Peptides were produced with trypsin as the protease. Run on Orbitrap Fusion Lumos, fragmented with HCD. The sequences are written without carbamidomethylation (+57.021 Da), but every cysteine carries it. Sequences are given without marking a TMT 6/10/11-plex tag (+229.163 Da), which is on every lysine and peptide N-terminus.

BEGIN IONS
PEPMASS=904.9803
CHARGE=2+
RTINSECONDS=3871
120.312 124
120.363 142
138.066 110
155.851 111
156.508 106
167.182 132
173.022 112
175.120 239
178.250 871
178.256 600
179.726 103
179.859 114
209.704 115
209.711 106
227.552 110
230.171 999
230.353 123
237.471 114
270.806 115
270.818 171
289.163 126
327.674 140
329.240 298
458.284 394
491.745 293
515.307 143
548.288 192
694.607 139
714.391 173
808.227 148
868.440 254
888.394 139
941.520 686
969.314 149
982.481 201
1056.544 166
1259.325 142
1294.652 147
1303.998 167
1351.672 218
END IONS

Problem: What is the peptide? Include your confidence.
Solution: VEGHTDNLPINTNR - high

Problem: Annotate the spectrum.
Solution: cleaved tag at 230.171; y8 at 941.520; b2 at 458.284; b1 at 329.240; b7++ at 491.745; b6 at 868.440; y1 at 175.120; y12 at 1351.672; b7 at 982.481; b8++ at 548.288; y6 at 714.391; y9 at 1056.544; y11 at 1294.652; b3 at 515.307; y2 at 289.163

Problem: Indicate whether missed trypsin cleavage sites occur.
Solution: None.

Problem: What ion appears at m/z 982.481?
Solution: For m/z 982.481, the assignment is b7: the first 7 residues (VEGHTDN), charge 1+.